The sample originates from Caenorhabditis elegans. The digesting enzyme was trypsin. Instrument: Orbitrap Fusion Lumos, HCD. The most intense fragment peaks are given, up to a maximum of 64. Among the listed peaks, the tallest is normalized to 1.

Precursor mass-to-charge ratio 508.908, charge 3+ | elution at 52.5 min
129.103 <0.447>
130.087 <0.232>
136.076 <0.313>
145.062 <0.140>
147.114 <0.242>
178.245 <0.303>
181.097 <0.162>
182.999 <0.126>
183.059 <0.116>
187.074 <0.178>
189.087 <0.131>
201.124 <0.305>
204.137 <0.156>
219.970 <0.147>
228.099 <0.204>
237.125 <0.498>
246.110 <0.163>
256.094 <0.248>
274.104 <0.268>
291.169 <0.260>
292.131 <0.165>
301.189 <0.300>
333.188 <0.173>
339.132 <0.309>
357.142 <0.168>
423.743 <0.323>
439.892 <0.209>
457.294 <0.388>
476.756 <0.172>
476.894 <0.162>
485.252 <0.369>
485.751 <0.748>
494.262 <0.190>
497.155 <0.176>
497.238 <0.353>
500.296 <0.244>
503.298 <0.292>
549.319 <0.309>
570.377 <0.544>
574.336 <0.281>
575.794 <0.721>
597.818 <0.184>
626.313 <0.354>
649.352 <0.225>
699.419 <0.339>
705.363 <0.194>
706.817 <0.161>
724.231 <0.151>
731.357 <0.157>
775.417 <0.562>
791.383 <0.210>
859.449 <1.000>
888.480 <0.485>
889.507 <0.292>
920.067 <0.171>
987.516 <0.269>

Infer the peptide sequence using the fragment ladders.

The precursor's neutral mass is 1523.702 Da, given m/z 508.908 and charge 3+.

y ladder from the C-terminus, baseline water + proton = 19.018:
y1 147.114: +128.096 = K
y2 204.137: +57.023 = G
y3 301.189: +97.052 = P
y4 457.294: +156.105 = R
y5 570.377: +113.083 = L/I
y6 699.419: +129.042 = E
y7 859.449: +160.030 = C(+57.02)
y8 987.516: +128.067 = Q
Between the last y ion and the whole peptide (MH+): 537.19 = a gap that this step does not resolve

What the steps support is [537.19 Da]QC[+57.0215]ELRPGK; they leave the rest open. Any L could be I.

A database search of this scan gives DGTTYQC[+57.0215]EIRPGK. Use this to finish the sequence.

537.19 Da is DGTTY, whose residues add up to 537.207.
Peptide mass: 1523.704 Da (calculated).

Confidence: confident
Peak assignments:
147.114	y1
204.137	y2
301.189	y3
457.294	y4
570.377	y5
699.419	y6
859.449	y7
987.516	y8
494.262	y8(2+)
575.794	y9(2+)
626.313	y10(2+)
705.363	y12(2+)
274.104	b3
129.103	y1-H2O
130.087	y1-NH3
485.252	y8-H2O(2+)
485.751	y8-NH3(2+)
256.094	b3-H2O
357.142	b4-H2O
145.062	a2
246.110	a3
292.131	internal YQ
136.076	Imm-Y